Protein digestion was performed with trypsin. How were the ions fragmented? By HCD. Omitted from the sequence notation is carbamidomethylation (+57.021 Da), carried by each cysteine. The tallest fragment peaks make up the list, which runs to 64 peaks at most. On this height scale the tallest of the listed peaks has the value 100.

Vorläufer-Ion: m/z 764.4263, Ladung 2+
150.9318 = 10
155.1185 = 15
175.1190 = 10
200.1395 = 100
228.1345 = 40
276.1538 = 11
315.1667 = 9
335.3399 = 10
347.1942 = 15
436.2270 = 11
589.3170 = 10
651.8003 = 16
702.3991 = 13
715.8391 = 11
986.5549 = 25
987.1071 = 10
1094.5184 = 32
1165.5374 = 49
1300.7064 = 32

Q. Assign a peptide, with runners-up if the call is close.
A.
  NISNIGNLIEIAEK: 99%

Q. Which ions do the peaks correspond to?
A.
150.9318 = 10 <n/a>
155.1185 = 15 <n/a>
175.1190 = 10 <n/a>
200.1395 = 100 <a2>
228.1345 = 40 <b2>
276.1538 = 11 <y2>
315.1667 = 9 <b3>
335.3399 = 10 <n/a>
347.1942 = 15 <y3>
436.2270 = 11 <n/a>
589.3170 = 10 <y5>
651.8003 = 16 <n/a>
702.3991 = 13 <y6>
715.8391 = 11 <n/a>
986.5549 = 25 <y9>
987.1071 = 10 <n/a>
1094.5184 = 32 <n/a>
1165.5374 = 49 <n/a>
1300.7064 = 32 <y12>

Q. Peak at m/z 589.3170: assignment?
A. The identity of the m/z 589.3170 peak is y5: the last 5 residues (EIAEK), charge 1+.

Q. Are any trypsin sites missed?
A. None were missed.

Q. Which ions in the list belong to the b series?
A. b2 and b3.

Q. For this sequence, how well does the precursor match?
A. Error in ppm: +5.0 (calculated m/z 764.4225).